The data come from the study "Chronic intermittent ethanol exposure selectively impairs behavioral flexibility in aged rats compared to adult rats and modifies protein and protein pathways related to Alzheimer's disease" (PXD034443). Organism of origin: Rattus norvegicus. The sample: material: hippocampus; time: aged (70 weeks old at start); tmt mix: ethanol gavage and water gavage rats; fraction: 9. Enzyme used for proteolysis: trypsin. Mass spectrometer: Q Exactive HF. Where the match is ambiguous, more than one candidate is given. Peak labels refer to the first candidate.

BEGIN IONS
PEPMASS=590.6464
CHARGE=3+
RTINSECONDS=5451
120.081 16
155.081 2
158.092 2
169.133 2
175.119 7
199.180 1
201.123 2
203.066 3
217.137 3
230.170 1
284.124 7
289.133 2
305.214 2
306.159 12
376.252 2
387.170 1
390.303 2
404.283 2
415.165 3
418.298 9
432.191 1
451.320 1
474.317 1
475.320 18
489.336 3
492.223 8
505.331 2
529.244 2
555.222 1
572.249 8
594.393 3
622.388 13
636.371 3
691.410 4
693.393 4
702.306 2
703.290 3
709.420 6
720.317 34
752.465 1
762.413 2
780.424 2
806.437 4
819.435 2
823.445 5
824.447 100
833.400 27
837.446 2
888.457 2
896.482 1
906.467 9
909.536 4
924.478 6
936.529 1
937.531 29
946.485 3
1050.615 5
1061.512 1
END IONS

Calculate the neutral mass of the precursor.
It comes to 1768.917 Da, via (m/z − 1.00728) × 3.

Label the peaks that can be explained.
175.119 is y1, 306.159 is y2, 492.223 is y4, 720.317 is y6, 833.400 is y7, 946.485 is y8, 1061.512 is y9, 418.298 is b1, 475.320 is b2, 622.388 is b3, 709.420 is b4, 824.447 is b5, 937.531 is b6, 1050.615 is b7, 158.092 is y1-NH3, 289.133 is y2-NH3, 572.249 is y5-NH3, 702.306 is y6-H2O, 703.290 is y6-NH3, 691.410 is b4-H2O, 806.437 is b5-H2O, 390.303 is a1, 594.393 is a3, 909.536 is a6, 155.081 is internal-PG, 203.066 is internal-SD, 284.124 is internal-PGE, 415.165 is internal-MPGE, 120.081 is Imm-F, 305.214 is intact tag

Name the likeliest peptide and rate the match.
(tmtpro)-LGFSDIIMPGEMR
How sure: 99%

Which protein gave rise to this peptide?
Dedicator of cytokinesis protein 4 (Dock4, A0A8I5ZNR8), residues 389 to 401.

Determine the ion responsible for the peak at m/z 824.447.
The peak at m/z 824.447 belongs to b5, i.e. the first 5 residues (LGFSD), charge 1+.

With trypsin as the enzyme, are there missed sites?
There are none.

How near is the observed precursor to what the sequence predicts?
Calc. m/z 590.6465, error -0.2 ppm.